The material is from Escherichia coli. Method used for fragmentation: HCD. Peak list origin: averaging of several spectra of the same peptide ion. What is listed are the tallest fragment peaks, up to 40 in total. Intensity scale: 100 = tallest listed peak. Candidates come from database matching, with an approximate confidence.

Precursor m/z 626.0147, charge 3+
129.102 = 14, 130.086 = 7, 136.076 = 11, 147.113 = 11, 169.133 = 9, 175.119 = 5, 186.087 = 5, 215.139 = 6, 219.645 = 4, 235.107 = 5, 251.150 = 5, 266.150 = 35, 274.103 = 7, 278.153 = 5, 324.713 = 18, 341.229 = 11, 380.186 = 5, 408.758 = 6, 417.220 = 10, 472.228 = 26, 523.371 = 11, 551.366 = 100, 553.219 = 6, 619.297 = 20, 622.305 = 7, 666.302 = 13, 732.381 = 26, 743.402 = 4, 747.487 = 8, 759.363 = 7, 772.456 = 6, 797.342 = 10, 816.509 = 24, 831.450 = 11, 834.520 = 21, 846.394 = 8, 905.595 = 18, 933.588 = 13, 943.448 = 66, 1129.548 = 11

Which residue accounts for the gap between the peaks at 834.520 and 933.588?
For a gap of 99.068, the match is valine (V), with residue mass 99.068.

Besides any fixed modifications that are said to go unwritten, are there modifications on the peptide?
The answer is yes: carbamidomethylation on C13.

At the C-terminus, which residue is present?
It is lysine (K).

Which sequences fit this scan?
RALPLPVSVPSHC[+57.0215]ALMK
Match probability: 0.99

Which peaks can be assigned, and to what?
551.366 is b5 | 943.448 is y8 | 472.228 is y8++ | 816.509 is b8-H2O | 834.520 is b8 | 905.595 is a9 | 324.713 is b6++ | 129.102 is y1-H2O | 933.588 is b9 | 666.302 is int. PSHC[+57.0215]AL | 147.113 is y1 | 341.229 is b3 | 1129.548 is y10 | 523.371 is a5 | 846.394 is y7 | 747.487 is b7 | 130.086 is y1-NH3 | 759.363 is y6 | 622.305 is y5 | 553.219 is int. PSHC[+57.0215]A | 408.758 is b8-H2O++ | 380.186 is y6++ | 278.153 is y2 | 743.402 is b14++ | 219.645 is b4++

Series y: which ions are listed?
y1, y2, y5, y6, y7, y8 and y10.

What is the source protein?
Malonyl CoA-acyl carrier protein transacylase (fabD, P0AAI9), residues 190 to 206.

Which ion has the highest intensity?
Identity of m/z 551.366: b5 - the first 5 residues (RALPL), charge 1+.

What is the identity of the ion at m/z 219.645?
mz=219.645; ion=b4++; description=the first 4 residues (RALP), charge 2+